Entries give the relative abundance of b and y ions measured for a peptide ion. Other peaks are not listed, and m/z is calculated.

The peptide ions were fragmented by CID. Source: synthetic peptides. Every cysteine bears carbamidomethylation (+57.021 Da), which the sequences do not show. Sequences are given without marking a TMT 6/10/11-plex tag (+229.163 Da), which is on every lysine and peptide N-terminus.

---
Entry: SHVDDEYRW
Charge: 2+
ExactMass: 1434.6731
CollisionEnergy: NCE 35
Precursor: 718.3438
ms2:
  317.202: 600  # b1
  334.682: 200  # b4^2
  361.198: 200  # y2
  384.669: 100  # y5^2
  392.195: 700  # b5^2
  454.261: 1700  # b2
  456.717: 900  # b6^2
  491.717: 200  # y7^2
  524.262: 8798  # y3
  538.248: 700  # b7^2
  553.330: 1500  # b3
  560.246: 900  # y8^2
  616.299: 5497  # b8^2
  653.304: 8500  # y4
  668.357: 9999  # b4
  768.331: 7099  # y5
  783.383: 9501  # b5
  883.358: 1400  # y6
  912.426: 7001  # b6
  982.427: 900  # y7
  1075.489: 800  # b7
  1119.485: 1200  # y8

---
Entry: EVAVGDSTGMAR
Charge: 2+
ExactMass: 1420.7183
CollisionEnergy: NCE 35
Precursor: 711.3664
ms2:
  359.213: 2300  # b1
  377.197: 1400  # y3
  434.218: 300  # y4
  458.281: 2099  # b2
  482.729: 200  # y10^2
  529.318: 2600  # b3
  532.264: 1999  # y11^2
  535.266: 600  # y5
  622.298: 9999  # y6
  628.387: 2300  # b4
  685.408: 800  # b5
  737.325: 600  # y7
  794.346: 1899  # y8
  800.435: 7997  # b6
  887.467: 800  # b7
  893.415: 1500  # y9
  964.452: 2800  # y10
  988.515: 1000  # b8
  1045.536: 3899  # b9
  1063.520: 2700  # y11
  1176.577: 700  # b10
  1247.614: 1100  # b11

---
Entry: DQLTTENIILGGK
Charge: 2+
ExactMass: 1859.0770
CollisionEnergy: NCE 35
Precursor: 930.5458
ms2:
  345.197: 4099  # b1
  376.276: 1500  # y1
  433.297: 2400  # y2
  472.311: 300  # y7^2
  473.256: 4899  # b2
  490.319: 9901  # y3
  586.340: 4299  # b3
  587.356: 800  # y9^2
  603.403: 9999  # y4
  687.387: 3000  # b4
  716.487: 9101  # y5
  788.435: 2400  # b5
  829.571: 2700  # y6
  917.478: 3000  # b6
  943.614: 4299  # y7
  1031.521: 6899  # b7
  1072.656: 3200  # y8
  1144.605: 8500  # b8
  1173.704: 4699  # y9
  1257.689: 7997  # b9
  1274.752: 5800  # y10
  1370.773: 4799  # b10
  1387.836: 1800  # y11
  1427.794: 1000  # b11
  1484.816: 800  # b12
  1515.894: 1899  # y12

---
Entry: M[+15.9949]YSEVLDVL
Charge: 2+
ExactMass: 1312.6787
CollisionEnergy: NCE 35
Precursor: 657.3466
ms2:
  558.350: 1111  # y5
  756.344: 1111  # b4
  855.412: 4444  # b5
  968.496: 3332  # b6
  1083.523: 9999  # b7

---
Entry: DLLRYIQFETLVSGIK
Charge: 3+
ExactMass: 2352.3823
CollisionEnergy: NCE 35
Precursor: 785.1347
ms2:
  345.197: 600  # b1
  364.237: 300  # b4^2
  376.276: 2900  # y1
  445.768: 200  # b5^2
  458.281: 200  # b2
  473.810: 100  # y7^2
  489.360: 1500  # y2
  502.311: 200  # b6^2
  546.381: 4499  # y3
  566.340: 1000  # b7^2
  571.365: 200  # b3
  633.413: 9999  # y4
  639.874: 1100  # b8^2
  704.395: 5000  # b9^2
  727.466: 200  # b4
  732.482: 6201  # y5
  754.919: 4599  # b10^2
  811.461: 5400  # b11^2
  845.566: 1100  # y6
  860.995: 5800  # b12^2
  890.530: 300  # b5
  892.019: 100  # y13^2
  904.511: 2700  # b13^2
  933.022: 1899  # b14^2
  946.613: 1400  # y7
  948.561: 400  # y14^2
  989.564: 2099  # b15^2
  1003.614: 300  # b6
  1005.103: 700  # y15^2
  1075.656: 400  # y8
  1131.672: 300  # b7
  1222.724: 200  # y9
  1278.741: 200  # b8
  1407.783: 400  # b9
  1508.831: 300  # b10
  1621.915: 200  # b11
  1720.984: 100  # b12

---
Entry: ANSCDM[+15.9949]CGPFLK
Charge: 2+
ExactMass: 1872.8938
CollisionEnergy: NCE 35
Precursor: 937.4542
ms2:
  301.207: 400  # b1
  376.276: 3100  # y1
  415.250: 700  # b2
  489.360: 1400  # y2
  502.282: 800  # b3
  636.428: 300  # y3
  662.313: 600  # b4
  686.817: 100  # y9^2
  733.481: 1800  # y4
  777.340: 9999  # b5
  790.502: 2400  # y5
  924.375: 100  # b6
  950.533: 1200  # y6
  1084.406: 600  # b7
  1097.568: 4099  # y7
  1141.427: 800  # b8
  1212.595: 400  # y8
  1372.626: 300  # y9
  1385.549: 700  # b10
  1459.658: 300  # y10
  1498.633: 1600  # b11
  1573.701: 400  # y11

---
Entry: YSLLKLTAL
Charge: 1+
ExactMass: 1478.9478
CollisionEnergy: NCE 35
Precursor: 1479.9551
ms2:
  480.266: 300  # b2
  593.350: 800  # b3
  706.434: 1100  # b4
  774.529: 1100  # y5
  887.613: 700  # y6
  1000.697: 500  # y7
  1063.692: 9999  # b5
  1087.729: 1500  # y8
  1176.776: 8700  # b6
  1277.823: 5600  # b7
  1348.860: 6801  # b8

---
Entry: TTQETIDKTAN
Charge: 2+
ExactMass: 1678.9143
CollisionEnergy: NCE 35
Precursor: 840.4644
ms2:
  331.218: 500  # b1
  432.266: 500  # b2
  496.285: 100  # y7^2
  560.324: 1000  # b3
  624.835: 100  # y9^2
  662.403: 7201  # y4
  675.359: 400  # y10^2
  688.395: 4099  # b8^2
  689.367: 2600  # b4
  738.919: 4399  # b9^2
  774.438: 8598  # b10^2
  777.430: 1800  # y5
  790.414: 2199  # b5
  890.514: 600  # y6
  903.498: 1400  # b6
  991.562: 1200  # y7
  1018.525: 9999  # b7
  1120.605: 700  # y8
  1349.711: 900  # y10

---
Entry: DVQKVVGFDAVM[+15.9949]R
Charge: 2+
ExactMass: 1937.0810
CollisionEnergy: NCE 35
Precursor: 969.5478
ms2:
  345.197: 800  # b1
  444.266: 500  # b2
  492.260: 3200  # y4
  564.363: 200  # b6^2
  572.324: 400  # b3
  592.874: 100  # b7^2
  607.287: 200  # y5
  666.408: 200  # b8^2
  683.889: 100  # y10^2
  723.922: 2099  # b9^2
  747.919: 1800  # y11^2
  754.355: 200  # y6
  759.440: 1500  # b10^2
  797.453: 4599  # y12^2
  808.974: 1200  # b11^2
  811.377: 1200  # y7
  882.492: 600  # b12^2
  910.445: 800  # y8
  929.582: 2800  # b4
  1009.514: 500  # y9
  1028.651: 2099  # b5
  1127.719: 2800  # b6
  1184.740: 600  # b7
  1331.809: 700  # b8
  1366.771: 200  # y10
  1446.836: 9999  # b9
  1494.830: 200  # y11
  1517.873: 400  # b10
  1593.898: 300  # y12
  1616.941: 500  # b11
  1763.977: 500  # b12

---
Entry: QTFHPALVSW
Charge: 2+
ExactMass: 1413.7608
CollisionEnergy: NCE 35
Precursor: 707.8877
ms2:
  292.129: 505  # y2
  358.229: 505  # b1
  391.198: 101  # y3
  420.732: 1010  # b5^2
  456.250: 9999  # b6^2
  459.276: 202  # b2
  504.282: 303  # y4
  512.792: 9799  # b7^2
  562.327: 7577  # b8^2
  605.843: 2221  # b9^2
  606.345: 6161  # b3
  672.372: 2727  # y6
  743.404: 7372  # b4
  809.430: 202  # y7
  840.457: 101  # b5
  911.494: 808  # b6
  1024.578: 404  # b7
  1123.646: 303  # b8

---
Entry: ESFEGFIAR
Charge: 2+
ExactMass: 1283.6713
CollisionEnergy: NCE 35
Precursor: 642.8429
ms2:
  246.156: 200  # y2
  359.213: 2099  # b1
  446.245: 800  # b2
  463.740: 300  # y8^2
  506.309: 300  # y4
  563.330: 6899  # y5
  593.313: 1100  # b3
  692.373: 700  # y6
  722.356: 5898  # b4
  779.377: 3200  # b5
  839.441: 1100  # y7
  926.473: 9999  # y8
  1039.530: 3501  # b7
  1110.567: 3401  # b8

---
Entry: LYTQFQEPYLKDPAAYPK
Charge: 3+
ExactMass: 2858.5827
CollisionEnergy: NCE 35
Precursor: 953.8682
ms2:
  343.254: 600  # b1
  376.276: 700  # y1
  473.328: 4399  # y2
  506.318: 600  # b2
  607.365: 500  # b3
  636.392: 900  # y3
  674.405: 400  # y8^2
  707.429: 900  # y4
  730.948: 1000  # y9^2
  735.424: 900  # b4
  778.466: 300  # y5
  812.479: 100  # y10^2
  861.006: 5400  # y11^2
  875.519: 8300  # y6
  882.492: 700  # b5
  925.527: 900  # y12^2
  935.529: 1400  # b11^2
  989.556: 400  # y13^2
  990.546: 900  # y7
  993.043: 9999  # b12^2
  1010.551: 800  # b6
  1041.569: 200  # b13^2
  1063.090: 1200  # y14^2
  1077.088: 700  # b14^2
  1112.606: 1300  # b15^2
  1127.120: 200  # y15^2
  1139.593: 2300  # b7
  1177.643: 600  # y16^2
  1194.138: 2300  # b16^2
  1259.175: 1100  # y17^2
  1347.804: 300  # y8
  1399.710: 300  # b9
  1512.794: 300  # b10
  1721.004: 200  # y11
  1985.078: 200  # b12

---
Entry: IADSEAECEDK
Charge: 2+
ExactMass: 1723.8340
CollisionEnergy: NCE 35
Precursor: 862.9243
ms2:
  343.254: 1700  # b1
  376.276: 5698  # y1
  414.291: 1200  # b2
  491.303: 1200  # y2
  529.318: 9999  # b3
  598.769: 200  # y8^2
  616.350: 800  # b4
  620.345: 700  # y3
  745.393: 2800  # b5
  780.376: 2800  # y4
  816.430: 1500  # b6
  909.419: 1300  # y5
  945.473: 2300  # b7
  980.456: 3401  # y6
  1105.503: 600  # b8
  1109.498: 700  # y7
  1196.530: 9999  # y8
  1234.546: 1100  # b9
  1311.557: 1500  # y9
  1349.573: 6498  # b10
  1382.594: 3100  # y10